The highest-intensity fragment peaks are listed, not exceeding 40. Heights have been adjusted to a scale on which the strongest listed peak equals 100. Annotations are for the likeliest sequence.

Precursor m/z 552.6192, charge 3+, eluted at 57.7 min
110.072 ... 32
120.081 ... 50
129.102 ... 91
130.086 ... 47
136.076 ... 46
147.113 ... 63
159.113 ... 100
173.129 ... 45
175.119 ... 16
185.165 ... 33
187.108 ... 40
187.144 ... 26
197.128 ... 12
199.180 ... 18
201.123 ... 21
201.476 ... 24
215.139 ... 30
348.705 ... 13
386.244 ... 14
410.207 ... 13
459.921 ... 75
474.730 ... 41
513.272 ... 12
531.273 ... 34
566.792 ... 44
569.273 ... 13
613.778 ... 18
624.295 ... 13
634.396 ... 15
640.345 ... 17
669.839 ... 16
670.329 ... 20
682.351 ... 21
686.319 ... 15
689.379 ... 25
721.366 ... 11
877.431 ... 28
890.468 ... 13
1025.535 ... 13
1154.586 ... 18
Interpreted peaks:
* 110.072 = imm. H
* 129.102 = y1-H2O+
* 130.086 = y1-NH3+
* 136.076 = imm. Y
* 147.113 = y1+
* 159.113 = y3++
* 348.705 = y6++
* 459.921 = y12+++
* 613.778 = b10++
* 682.351 = int. PREEGL
* 689.379 = y12++
Sequence: YDPREEGLHELAVK - highly likely
Modified residues: none | Chemical formula: C73H114N20O24 | Calculated mass: 1654.8315 Da | Mass error: +2.6 ppm | Bonds covered: 5 of 13 | Precursor neutral mass: 1654.836 Da

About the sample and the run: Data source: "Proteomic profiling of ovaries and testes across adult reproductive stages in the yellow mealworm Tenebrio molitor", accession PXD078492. The sample was obtained from Tenebrio molitor. Sample conditions: material: ovary; time: 1 days post-eclosion. Cleaved with trypsin. Instrument: Q Exactive HF, HCD.